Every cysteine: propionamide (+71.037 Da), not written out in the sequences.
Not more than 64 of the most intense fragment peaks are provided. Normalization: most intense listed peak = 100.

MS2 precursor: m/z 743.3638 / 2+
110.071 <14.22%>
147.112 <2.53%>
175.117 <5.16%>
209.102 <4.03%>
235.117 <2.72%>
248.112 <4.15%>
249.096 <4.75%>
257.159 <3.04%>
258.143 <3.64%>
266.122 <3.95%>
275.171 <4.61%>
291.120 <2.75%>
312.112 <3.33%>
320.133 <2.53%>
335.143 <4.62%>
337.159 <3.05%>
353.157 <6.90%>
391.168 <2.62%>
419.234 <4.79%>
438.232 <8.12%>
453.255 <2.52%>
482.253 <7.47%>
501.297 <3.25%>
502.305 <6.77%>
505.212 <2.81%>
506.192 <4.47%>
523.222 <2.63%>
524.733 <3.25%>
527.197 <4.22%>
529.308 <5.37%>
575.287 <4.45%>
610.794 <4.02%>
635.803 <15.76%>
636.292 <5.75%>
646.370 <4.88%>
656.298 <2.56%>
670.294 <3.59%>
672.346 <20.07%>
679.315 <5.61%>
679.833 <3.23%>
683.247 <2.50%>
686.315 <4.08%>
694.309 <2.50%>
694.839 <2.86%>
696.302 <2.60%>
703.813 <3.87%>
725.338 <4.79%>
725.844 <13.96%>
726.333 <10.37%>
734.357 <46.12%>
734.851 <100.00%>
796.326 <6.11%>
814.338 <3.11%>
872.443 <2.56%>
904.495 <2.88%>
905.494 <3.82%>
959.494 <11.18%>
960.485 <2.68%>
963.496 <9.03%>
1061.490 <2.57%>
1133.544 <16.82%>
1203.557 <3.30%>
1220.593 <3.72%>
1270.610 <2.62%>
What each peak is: y1 = 175.117 | y3 = 419.234 | y5 = 646.370 | y8 = 963.496 | y8^2+ = 482.253 | y10^2+ = 575.287 | y11 = 1220.593 | y11^2+ = 610.794 | y12^2+ = 679.315 | b2 = 266.122 | b3 = 337.159 | b5 = 523.222 | b12^2+ = 656.298 | y9-NH3 = 1061.490 | y11-NH3 = 1203.557 | b2-H2O = 248.112 | b2-NH3 = 249.096 | b3-NH3 = 320.133 | b4-NH3 = 391.168 | b5-H2O = 505.212 | b5-NH3 = 506.192 | parent-H2O^2+ = 734.357 | parent-NH3^2+ = 734.851 | internal-HA = 209.102 | imm H = 110.071
First choice: QHAADTSEARPFR (confident, 99%)
PTMs: none | Molecular formula: C62H96N22O21 | Mass error: +0.7 ppm | Matched intensity: 54% | Bond coverage: 7 of 12 | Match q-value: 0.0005 | Organism: Homo sapiens | Neutral mass: 1484.713 Da | Stretches of unproven order: A4-D5, T6-E8, A9-R10, P11-F12

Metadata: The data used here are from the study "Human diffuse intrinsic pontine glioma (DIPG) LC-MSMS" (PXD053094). The sample comes from Homo sapiens. Sample conditions: material: anti-Flag immunoprecipitate from whole-cell lysate; extract: Flag affinity pull-down, SDS-PAGE gel bands. Protease: trypsin. The fragmentation method was HCD, and the measurements were made on Q Exactive HF.